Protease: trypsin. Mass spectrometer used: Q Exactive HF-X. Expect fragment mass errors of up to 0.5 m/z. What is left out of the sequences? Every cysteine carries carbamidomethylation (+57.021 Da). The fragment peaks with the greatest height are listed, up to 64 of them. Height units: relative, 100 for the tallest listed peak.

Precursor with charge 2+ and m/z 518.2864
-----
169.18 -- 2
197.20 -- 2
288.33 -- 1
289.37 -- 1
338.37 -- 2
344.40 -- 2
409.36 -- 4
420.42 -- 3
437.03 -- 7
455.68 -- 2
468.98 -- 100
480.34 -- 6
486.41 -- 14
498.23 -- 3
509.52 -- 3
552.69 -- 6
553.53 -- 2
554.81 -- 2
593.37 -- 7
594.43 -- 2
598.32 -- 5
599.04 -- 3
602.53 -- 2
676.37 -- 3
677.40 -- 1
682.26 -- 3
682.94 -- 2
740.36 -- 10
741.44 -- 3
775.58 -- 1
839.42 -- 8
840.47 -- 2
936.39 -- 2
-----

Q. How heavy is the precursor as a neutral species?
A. Using (m/z − 1.00728) × 2, the mass is 1034.558 Da.

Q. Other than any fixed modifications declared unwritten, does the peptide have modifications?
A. Affirmative: oxidation on M4.

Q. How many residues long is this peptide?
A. 9 amino acid residues.

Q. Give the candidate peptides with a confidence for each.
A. VPVM(ox)LAAYR (confidence 99%)

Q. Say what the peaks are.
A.
197.20: b2
409.36: y3
420.42: y7 2+
468.98: y8 2+
480.34: y4
509.52: prec-H2O 2+
593.37: y5
594.43: y5 iso1
740.36: y6
741.44: y6 iso1
839.42: y7
840.47: y7 iso1